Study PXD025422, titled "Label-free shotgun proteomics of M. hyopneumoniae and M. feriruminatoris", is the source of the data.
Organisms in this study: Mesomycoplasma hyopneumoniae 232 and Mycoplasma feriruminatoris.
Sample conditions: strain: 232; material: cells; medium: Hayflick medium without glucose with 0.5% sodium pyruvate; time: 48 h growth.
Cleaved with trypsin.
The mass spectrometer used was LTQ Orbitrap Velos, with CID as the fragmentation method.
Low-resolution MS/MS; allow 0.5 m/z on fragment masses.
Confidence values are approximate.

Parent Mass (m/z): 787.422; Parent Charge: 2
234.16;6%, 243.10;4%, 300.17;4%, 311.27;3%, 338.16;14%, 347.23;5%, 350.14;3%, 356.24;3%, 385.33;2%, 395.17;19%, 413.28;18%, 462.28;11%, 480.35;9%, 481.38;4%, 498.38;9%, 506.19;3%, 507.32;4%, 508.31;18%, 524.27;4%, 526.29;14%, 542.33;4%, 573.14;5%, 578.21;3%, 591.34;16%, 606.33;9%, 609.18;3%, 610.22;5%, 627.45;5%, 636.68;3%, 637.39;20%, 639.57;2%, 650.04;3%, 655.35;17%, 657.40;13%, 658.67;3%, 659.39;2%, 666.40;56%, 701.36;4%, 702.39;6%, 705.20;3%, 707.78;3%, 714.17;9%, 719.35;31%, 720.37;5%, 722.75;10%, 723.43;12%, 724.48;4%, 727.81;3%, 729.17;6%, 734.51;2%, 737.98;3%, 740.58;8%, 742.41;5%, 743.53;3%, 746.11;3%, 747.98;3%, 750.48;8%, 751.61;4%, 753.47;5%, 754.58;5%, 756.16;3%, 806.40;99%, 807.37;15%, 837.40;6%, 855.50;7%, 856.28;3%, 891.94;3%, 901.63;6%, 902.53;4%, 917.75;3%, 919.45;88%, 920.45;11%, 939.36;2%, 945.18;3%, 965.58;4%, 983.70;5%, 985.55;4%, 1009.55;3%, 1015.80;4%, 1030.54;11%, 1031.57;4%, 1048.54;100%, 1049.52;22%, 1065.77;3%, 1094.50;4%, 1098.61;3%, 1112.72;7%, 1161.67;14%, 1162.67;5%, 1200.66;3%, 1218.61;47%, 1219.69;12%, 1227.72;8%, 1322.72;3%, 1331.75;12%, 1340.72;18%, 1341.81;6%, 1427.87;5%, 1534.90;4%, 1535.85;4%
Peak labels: {"234.16": "y2+", "243.10": "b2+", "338.16": "b3-H2O+", "347.23": "y3+", "356.24": "b3+", "385.33": "a4+", "395.17": "b4-H2O+", "413.28": "b4+", "462.28": "y4+", "498.38": "a5+", "508.31": "b5-H2O+", "526.29": "b5+", "591.34": "y5+", "627.45": "a6+", "637.39": "b6-H2O+", "655.35": "b6+", "657.40": "y12-H2O++", "666.40": "y12++", "701.36": "y6-H2O+", "702.39": "y6-NH3+", "719.35": "y6+", "720.37": "y6+ iso1", "750.48": "b7-H2O+", "751.61": "b7-H2O+ iso1", "806.40": "y7+", "807.37": "y7+ iso1", "837.40": "b8-H2O+", "855.50": "b8+", "919.45": "y8+", "920.45": "y8+ iso1", "965.58": "b9-H2O+", "983.70": "b9+", "1030.54": "y9-H2O+", "1048.54": "y9+", "1049.52": "y9+ iso1", "1094.50": "b10-H2O+", "1112.72": "b10+", "1161.67": "y10+", "1162.67": "y10+ iso1", "1200.66": "y11-H2O+", "1218.61": "y11+", "1219.69": "y11+ iso1", "1227.72": "b11+", "1322.72": "b12-H2O+", "1331.75": "y12+", "1340.72": "b12+", "1341.81": "b12+ iso1"}
Best candidate: EILGLELSQEDISK
Match confidence: confident, 99%
Mods: none; Chemical formula: C68H116N16O26; Theoretical neutral mass: 1572.8247 Da; Share of listed intensity explained: 78%; Cleavages seen: 11 of 13; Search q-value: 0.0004; Protein: Phenylalanine--tRNA ligase beta subunit (pheT, Q601U6); Species: Mesomycoplasma hyopneumoniae; Observed mass: 1572.829 Da; Residues whose order the peaks leave open: E1-I2, S13-K14